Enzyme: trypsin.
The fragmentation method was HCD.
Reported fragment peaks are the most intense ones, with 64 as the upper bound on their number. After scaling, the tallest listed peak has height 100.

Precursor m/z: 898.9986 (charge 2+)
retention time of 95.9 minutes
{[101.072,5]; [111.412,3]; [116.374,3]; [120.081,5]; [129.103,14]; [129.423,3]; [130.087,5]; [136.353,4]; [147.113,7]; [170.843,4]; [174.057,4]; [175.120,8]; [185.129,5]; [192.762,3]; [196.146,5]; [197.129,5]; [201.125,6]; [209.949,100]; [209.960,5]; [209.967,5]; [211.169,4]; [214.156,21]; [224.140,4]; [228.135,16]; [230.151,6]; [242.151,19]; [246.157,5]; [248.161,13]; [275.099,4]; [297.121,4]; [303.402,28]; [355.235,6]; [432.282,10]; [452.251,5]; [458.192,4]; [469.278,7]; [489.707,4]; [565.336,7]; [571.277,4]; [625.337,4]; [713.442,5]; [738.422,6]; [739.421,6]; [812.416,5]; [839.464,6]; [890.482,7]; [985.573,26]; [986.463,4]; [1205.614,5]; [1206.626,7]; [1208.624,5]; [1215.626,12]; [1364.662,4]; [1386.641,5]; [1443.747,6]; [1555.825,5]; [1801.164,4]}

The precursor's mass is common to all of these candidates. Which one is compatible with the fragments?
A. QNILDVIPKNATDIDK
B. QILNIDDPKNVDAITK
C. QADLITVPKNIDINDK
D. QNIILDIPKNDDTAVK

B - QILNIDDPKNVDAITK. Compare the matched b and y ions: 2 for A, 10 for B, 1 for C and 3 for D.

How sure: near certain, 99%
Fragment annotation:
- 147.113: y1+
- 248.161: y2+
- 432.282: y4+
- 985.573: y9+
- 1215.626: y11+
- 1555.825: y14+
- 242.151: b2+
- 355.235: b3+
- 469.278: b4+
- 812.416: b7+
- 129.103: y1-H2O+
- 130.087: y1-NH3+
- 230.151: y2-H2O+
- 224.140: b2-H2O+
- 452.251: b4-NH3+
- 565.336: b5-NH3+
- 101.072: a1+
- 214.156: a2+
- 890.482: precursor-NH3++
- 458.192: int. NIDD